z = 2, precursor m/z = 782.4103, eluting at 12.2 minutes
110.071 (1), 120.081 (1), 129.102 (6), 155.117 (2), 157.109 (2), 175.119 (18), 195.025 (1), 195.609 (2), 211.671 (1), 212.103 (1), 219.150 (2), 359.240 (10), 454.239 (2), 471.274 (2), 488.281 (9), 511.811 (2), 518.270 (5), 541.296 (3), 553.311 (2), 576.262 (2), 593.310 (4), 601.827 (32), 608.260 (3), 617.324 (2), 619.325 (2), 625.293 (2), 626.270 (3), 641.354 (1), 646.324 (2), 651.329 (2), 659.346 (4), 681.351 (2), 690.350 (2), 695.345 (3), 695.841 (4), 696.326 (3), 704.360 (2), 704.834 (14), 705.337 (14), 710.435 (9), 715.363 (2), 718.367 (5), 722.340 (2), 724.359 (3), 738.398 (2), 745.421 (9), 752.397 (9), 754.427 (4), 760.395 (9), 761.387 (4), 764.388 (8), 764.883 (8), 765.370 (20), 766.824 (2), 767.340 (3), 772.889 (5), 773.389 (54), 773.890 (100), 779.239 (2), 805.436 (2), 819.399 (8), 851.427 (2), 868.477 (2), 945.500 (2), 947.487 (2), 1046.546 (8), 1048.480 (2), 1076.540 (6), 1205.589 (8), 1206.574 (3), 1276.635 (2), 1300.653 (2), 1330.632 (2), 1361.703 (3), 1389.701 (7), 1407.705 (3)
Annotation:
mz,ion
120.081,Imm-F
157.109,y1-H2O
175.119,y1
219.150,a2
359.240,y3
488.281,y4
518.270,b4
593.310,y10-NH3 2+
601.827,y10 2+
617.324,y5
619.325,b5
659.346,y11 2+
690.350,b6
695.345,b12 2+
695.841,b12 2+ iso1
724.359,y12-NH3 2+
745.421,y6
773.890,prec-NH3 2+
819.399,b7
945.500,y8
947.487,b8
1046.546,y9
1076.540,b9
1205.589,b10
1300.653,y11-NH3
1361.703,a12
1389.701,b12
Rank 1: VFDRTAEKEEALR, 99%
Elemental formula: C67H110N20O23
Intensity explained: 51%
Backbone bonds with an ion: 10 of 12
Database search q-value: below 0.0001
From protein: histidine kinase (Amuc_0858, B2UQF6)
Position in protein: 146-158
Stretches of unproven order: V1-F2, A11-L12

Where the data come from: This one is from Akkermansia muciniphila ATCC BAA-835. Conditions of this sample: strain: MucT (ATCC BAA-835); material: cells; medium: basal medium; treatment: vehicle control; time: 21 h. The proteins underwent trypsin digestion. Instrument: Orbitrap Exploris 480, HCD.